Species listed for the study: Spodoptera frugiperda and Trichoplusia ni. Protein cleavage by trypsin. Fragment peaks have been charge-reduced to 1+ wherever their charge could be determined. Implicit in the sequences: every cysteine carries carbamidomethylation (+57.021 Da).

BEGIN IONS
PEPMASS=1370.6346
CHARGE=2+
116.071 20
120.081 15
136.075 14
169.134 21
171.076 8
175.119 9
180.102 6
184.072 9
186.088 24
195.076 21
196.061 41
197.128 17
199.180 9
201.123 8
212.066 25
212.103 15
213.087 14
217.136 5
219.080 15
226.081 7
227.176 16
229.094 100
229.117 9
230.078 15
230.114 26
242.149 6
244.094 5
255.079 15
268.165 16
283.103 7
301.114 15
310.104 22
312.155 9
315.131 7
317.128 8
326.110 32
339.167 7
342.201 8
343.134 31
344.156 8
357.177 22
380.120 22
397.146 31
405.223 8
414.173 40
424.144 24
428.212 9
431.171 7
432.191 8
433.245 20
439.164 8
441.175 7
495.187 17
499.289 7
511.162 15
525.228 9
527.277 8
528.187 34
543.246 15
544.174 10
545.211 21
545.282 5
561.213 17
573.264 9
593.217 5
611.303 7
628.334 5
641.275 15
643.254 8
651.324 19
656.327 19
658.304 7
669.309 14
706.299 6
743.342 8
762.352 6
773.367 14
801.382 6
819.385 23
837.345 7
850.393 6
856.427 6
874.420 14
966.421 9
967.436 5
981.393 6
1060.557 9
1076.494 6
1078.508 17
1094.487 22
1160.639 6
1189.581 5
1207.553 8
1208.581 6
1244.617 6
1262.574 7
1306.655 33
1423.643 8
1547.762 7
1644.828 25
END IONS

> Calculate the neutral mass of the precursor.
Computed: 2739.255 Da. Method: (m/z − 1.00728) × 2.

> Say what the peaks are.
  116.07 y1
  230.11 y2
  344.16 y3
  773.37 y7
  227.18 b2
  342.20 b3
  527.28 b6
  656.33 b7
  819.39 b8
  966.42 b9
  1094.49 b10
  1207.55 b11
  1423.64 b13
  212.10 y2-H2O
  213.09 y2-NH3
  441.18 y4-NH3
  643.25 y6-NH3
  801.38 b8-H2O
  1244.62 b12-CH4SO
  199.18 a2
  499.29 a6
  628.33 a7
  136.08 Y immonium

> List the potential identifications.
LLDGGAEYM(ox)QLTDLGCTIIMANNNP, 99%

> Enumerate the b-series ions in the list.
b2, b3, b6, b7, b8, b9, b10, b11 and b13.